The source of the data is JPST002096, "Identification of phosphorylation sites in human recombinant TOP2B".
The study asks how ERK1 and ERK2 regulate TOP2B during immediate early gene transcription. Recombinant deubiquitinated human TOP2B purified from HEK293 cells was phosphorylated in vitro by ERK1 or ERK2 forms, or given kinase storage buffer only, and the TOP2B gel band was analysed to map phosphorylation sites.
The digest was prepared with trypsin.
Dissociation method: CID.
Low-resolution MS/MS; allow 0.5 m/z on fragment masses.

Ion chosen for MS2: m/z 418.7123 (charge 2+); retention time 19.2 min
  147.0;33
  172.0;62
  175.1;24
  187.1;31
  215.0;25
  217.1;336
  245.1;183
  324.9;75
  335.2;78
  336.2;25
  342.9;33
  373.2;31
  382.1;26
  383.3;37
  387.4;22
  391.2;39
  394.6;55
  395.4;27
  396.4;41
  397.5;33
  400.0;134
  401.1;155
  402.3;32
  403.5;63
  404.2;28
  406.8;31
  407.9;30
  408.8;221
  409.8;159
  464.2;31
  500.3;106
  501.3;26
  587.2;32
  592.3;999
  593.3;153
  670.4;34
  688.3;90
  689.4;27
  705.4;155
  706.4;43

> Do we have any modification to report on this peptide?
No, none.

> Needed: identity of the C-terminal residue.
Lysine (K)

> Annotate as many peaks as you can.
147.0 = y1; 335.2 = y3; 464.2 = y4; 592.3 = y6; 705.4 = y7; 245.1 = b2; 373.2 = b4; 688.3 = y7-NH3; 217.1 = a2; 593.3 = y6+i; 689.4 = y7-NH3+i; 706.4 = y7+i

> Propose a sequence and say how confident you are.
MLGAESTK (confidence 98%)

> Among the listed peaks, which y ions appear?
y1, y3, y4, y6 and y7.